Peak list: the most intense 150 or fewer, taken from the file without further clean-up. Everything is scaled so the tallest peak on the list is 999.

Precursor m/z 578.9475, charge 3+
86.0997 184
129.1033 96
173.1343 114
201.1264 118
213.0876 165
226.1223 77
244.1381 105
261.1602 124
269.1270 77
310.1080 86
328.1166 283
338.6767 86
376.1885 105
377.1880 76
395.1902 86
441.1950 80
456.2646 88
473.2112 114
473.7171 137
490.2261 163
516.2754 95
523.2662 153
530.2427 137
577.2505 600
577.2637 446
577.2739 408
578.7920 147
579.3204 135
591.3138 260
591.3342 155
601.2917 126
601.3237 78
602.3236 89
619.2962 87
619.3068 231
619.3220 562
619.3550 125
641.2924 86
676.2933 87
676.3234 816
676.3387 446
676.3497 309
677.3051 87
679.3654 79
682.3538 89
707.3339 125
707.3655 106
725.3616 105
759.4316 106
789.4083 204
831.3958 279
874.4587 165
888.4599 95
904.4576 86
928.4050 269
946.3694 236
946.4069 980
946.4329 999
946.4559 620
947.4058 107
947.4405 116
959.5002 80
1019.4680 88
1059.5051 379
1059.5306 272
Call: ERIGYPDDIVSNDNK
Conf.: 99%
Elemental formula: C73H115N21O28 | Theoretical neutral mass: 1733.8220 Da | Share of listed intensity explained: 41% | Protein: Neprilysin (MME, P08473) | Protein positions: 478-492 | Residues whose order the peaks leave open: E1-R2, I3-G4, N14-K15
Ion assignments:
946.4329 → b8
676.3234 → y6
619.3220 → b5
577.2637 → y5
1059.5051 → b9
328.1166 → internal-PDD
831.3958 → b7
928.4050 → b8-H2O
789.4083 → y7
86.0997 → imm. L/I
490.2261 → y4
473.7171 → b8^2
261.1602 → y2
947.4405 → b8 iso1
376.1885 → y3
725.3616 → y13^2
129.1033 → y1-H2O
1019.4680 → y9
456.2646 → b4
904.4576 → y8
269.1270 → b2-NH3

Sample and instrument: The specimen is from Homo sapiens. The peptides come from proteins digested with trypsin. The instrument used was TripleTOF 5600.